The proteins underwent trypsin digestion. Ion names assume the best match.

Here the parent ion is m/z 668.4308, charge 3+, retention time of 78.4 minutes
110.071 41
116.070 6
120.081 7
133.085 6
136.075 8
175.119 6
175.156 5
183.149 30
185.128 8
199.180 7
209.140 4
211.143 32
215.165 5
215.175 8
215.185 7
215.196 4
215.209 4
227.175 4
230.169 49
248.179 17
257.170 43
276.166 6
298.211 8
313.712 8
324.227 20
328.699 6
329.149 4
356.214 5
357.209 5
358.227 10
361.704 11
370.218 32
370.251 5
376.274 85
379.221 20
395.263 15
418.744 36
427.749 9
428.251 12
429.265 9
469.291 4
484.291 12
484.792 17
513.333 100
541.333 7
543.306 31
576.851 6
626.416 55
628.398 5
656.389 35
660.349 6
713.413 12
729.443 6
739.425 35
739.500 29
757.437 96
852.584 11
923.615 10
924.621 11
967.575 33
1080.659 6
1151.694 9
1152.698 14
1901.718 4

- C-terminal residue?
  Residue: lysine (K).

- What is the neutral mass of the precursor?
  By the relation M = (m/z − 1.00728) × 3, M is 2002.271 Da.

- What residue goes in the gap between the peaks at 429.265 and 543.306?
  That is a gap of 114.041, so it matches asparagine (N) (residue mass 114.043).

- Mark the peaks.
  513.333,y(2)+
757.437,b(5)+
376.274,y(1)+
626.416,y(3)+
230.169,intact tag
257.170,y(2)++
110.071,imm. H
739.425,b(5)-H2O+
656.389,b(4)+
967.575,b(7)+
211.143,int. PL
543.306,b(3)+
183.149,int. PL-CO
739.500,y(4)+
324.227,int. PLL
395.263,int. PLLA
852.584,y(5)+
924.621,y(6)+ iso1
923.615,y(6)+
358.227,b(1)+
429.265,b(2)+
1151.694,b(9)+
185.128,int. LA
313.712,y(3)++
298.211,int. LLA
199.180,int. LL-CO
1080.659,b(8)+
729.443,a(5)+
628.398,a(4)+
370.251,y(4)++
227.175,int. LL

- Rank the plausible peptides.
  - [+229.1629]-QANLTPLLAILLHK[+229.1629] | 99%

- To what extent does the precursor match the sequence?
  Compared with the calculated m/z (668.4309), the error amounts to -0.1 ppm.